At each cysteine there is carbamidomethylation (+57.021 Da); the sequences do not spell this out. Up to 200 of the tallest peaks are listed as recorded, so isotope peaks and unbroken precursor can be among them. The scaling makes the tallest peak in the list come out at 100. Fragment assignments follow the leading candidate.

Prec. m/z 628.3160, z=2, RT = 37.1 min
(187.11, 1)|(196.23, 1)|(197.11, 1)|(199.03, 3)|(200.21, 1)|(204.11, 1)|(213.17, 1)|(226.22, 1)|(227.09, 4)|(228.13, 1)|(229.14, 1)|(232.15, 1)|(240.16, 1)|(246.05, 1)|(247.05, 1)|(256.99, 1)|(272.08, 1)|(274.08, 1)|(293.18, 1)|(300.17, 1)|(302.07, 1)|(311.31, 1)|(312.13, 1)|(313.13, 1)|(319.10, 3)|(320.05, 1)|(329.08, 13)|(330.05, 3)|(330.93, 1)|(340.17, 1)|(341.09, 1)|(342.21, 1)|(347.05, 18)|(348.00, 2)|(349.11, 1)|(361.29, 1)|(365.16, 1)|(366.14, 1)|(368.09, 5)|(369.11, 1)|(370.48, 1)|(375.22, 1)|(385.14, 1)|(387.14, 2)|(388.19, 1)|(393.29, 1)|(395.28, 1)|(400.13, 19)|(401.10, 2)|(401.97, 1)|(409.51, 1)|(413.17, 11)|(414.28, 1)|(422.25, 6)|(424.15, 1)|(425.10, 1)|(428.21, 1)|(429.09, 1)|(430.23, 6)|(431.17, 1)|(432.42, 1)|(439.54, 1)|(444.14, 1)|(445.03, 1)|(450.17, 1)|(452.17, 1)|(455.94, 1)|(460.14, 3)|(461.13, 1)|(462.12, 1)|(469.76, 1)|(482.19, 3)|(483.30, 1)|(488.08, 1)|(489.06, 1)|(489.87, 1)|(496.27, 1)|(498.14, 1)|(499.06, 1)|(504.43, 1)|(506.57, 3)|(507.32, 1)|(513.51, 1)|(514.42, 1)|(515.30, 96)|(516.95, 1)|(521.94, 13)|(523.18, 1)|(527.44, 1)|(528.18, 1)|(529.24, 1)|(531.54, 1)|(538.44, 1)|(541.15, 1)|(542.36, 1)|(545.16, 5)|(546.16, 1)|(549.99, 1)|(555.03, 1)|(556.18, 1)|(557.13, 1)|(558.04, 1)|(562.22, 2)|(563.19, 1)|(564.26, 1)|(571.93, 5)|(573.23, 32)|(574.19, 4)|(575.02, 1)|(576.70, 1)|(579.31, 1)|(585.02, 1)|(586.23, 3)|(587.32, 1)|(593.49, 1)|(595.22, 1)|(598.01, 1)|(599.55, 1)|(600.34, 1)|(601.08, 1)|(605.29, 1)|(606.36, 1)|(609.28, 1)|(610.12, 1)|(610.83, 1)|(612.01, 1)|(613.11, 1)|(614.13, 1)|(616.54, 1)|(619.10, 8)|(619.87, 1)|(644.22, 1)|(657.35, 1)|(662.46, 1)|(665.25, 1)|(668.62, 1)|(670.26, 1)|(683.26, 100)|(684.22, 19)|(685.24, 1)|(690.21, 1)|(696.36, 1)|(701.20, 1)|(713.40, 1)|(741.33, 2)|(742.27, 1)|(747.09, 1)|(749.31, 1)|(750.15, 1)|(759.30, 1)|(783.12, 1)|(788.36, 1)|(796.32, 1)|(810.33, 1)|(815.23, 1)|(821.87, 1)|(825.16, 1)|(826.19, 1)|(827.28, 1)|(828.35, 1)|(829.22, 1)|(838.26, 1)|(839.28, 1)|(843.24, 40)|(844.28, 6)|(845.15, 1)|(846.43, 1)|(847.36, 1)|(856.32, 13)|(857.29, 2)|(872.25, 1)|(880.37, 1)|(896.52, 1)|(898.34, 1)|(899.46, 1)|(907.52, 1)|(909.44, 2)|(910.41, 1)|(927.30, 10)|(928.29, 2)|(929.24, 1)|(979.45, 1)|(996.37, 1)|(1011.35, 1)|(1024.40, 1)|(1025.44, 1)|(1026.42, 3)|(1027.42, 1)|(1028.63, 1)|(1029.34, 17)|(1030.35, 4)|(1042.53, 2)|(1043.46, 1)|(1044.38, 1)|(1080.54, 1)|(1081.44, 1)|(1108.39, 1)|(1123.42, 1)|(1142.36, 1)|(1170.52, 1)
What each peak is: 329.08: y3, 400.13: y4, 586.23: y6, 683.26: y7, 843.24: y8, 422.25: y8^2, 1029.34: y9, 571.93: y10^2, 227.09: b2, 413.17: b3, 573.23: b4, 741.33: b6, 856.32: b7, 927.30: b8, 199.03: a2, 545.16: a4, 515.30: y5 or y9^2, 619.10: p-H2O^2, 401.10: y4+i, 414.28: b3+i, 574.19: b4+i, 587.32: y6+i, 684.22: y7+i, 742.27: b6+i, 844.28: y8+i, 857.29: b7+i, 928.29: b8+i, 1030.35: y9+i
Plausible peptides:
1. LLWCPADAPGR (0.99)
Modifications: only the fixed ones
Formula: C56H86N16O15S
Share of listed intensity explained: 76%
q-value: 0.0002

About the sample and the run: Recorded for this sample: run type: standard; material: synthetic tryptic peptide pool. Precursors were fragmented using CID; instrument: Orbitrap Fusion ETD. Fragments were measured at unit resolution, so match them within 0.5 m/z. The peptides are synthetic standards.